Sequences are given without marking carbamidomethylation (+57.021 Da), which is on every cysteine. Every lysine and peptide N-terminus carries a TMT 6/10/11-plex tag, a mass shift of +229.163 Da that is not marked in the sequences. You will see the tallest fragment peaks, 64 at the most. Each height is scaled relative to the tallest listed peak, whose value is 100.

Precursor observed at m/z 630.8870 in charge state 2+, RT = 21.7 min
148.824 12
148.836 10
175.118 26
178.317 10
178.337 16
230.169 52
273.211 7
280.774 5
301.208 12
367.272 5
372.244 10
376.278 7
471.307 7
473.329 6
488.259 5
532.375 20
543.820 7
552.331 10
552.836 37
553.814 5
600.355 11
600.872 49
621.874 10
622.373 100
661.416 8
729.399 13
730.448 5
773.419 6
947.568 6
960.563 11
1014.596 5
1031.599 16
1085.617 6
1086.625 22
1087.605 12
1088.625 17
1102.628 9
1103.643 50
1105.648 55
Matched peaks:
y1 175.118
intact tag 230.169
a1 273.211
b1 301.208
b2 372.244
b3 471.307
y2 532.375
b4 600.355
precursor-H2O++ 621.874
precursor-NH3++ 622.373
y3 661.416
b5 729.399
y6 960.563
ID: AAVEEKR (0.99)
Chemical formula: C49[13C]8H99N13[15N]2O16
Calculated mass: 1259.7603 Da
Precursor mass error: -0.7 ppm
Intensity explained: 42%
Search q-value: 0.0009

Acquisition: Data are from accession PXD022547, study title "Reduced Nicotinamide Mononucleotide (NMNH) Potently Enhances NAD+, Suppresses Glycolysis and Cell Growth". The sample was obtained from Homo sapiens. Sample details: material: cultured cells. Digestion was done with trypsin. Fragmentation: HCD; instrument: Orbitrap Fusion Lumos.